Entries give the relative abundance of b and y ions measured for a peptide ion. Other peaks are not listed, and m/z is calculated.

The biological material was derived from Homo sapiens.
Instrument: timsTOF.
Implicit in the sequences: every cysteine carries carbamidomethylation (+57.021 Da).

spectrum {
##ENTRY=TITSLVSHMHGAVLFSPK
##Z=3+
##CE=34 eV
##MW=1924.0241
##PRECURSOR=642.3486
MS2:
244.166, 14 (y2)
316.187, 42 (b3)
331.198, 41 (y3)
478.266, 28 (y4)
478.272, 22 (y9^2)
543.792, 39 (y10^2)
591.350, 50 (y5)
612.321, 26 (y11^2)
618.314, 36 (b12^2)
655.837, 42 (y12^2)
705.372, 28 (y13^2)
724.390, 31 (b14^2)
761.914, 38 (y14^2)
805.430, 47 (y15^2)
818.477, 34 (y8)
855.953, 100 (y16^2)
955.536, 20 (y9)
1086.576, 19 (y10)
1310.667, 23 (y12)
}

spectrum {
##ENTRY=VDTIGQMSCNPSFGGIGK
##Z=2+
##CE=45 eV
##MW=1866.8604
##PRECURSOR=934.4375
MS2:
745.355, 83 (b7)
762.414, 71 (y8)
832.387, 25 (b8)
876.457, 12 (y9)
1036.488, 14 (y10)
1123.520, 100 (y11)
1254.561, 30 (y12)
}

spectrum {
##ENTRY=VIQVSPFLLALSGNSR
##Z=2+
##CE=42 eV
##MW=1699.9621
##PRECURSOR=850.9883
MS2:
213.160, 74 (b2)
341.218, 78 (b3)
440.287, 46 (b4)
520.247, 69 (y5)
527.319, 61 (b5)
624.372, 31 (b6)
633.331, 34 (y6)
704.369, 100 (y7)
771.440, 6 (b7)
817.453, 29 (y8)
884.524, 14 (b8)
930.537, 35 (y9)
1068.645, 22 (b10)
1077.605, 33 (y10)
1174.658, 34 (y11)
1261.690, 6 (y12)
1360.758, 19 (y13)
}

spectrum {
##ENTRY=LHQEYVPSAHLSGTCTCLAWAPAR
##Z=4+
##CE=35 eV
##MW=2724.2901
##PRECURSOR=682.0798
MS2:
251.150, 13 (b2)
336.185, 19 (y6^2)
343.209, 44 (y3)
379.209, 5 (b3)
385.695, 6 (b6^2)
414.246, 63 (y4)
508.251, 14 (b4)
581.786, 19 (b10^2)
600.325, 85 (y5)
638.328, 22 (b11^2)
671.315, 25 (b5)
671.362, 100 (y6)
681.844, 12 (b12^2)
710.354, 9 (b13^2)
760.878, 5 (b14^2)
770.383, 16 (b6)
784.446, 37 (y7)
840.894, 17 (b15^2)
867.436, 5 (b7)
891.417, 13 (b16^2)
954.468, 5 (b8)
971.433, 23 (b17^2)
1025.505, 9 (b9)
1027.975, 14 (b18^2)
1027.999, 14 (y19^2)
1045.525, 13 (y9)
1275.648, 14 (b11)
1520.749, 3 (b14)
}

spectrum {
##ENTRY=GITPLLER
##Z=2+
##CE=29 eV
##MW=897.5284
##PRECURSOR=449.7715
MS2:
272.160, 34 (b3)
304.162, 39 (y2)
417.246, 37 (y3)
530.330, 58 (y4)
627.382, 100 (y5)
728.430, 83 (y6)
}

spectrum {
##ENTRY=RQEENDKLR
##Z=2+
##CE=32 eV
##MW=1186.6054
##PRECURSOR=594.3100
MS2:
414.210, 56 (b3)
416.298, 54 (y3)
531.325, 64 (y4)
645.368, 100 (y5)
772.322, 31 (b6)
774.410, 62 (y6)
}

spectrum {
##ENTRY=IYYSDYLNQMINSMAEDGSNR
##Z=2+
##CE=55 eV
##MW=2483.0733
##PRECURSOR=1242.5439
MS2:
677.285, 100 (y6)
1032.467, 5 (b8)
1080.438, 27 (y10)
1193.521, 78 (y11)
1452.621, 23 (y13)
1518.693, 24 (b12)
}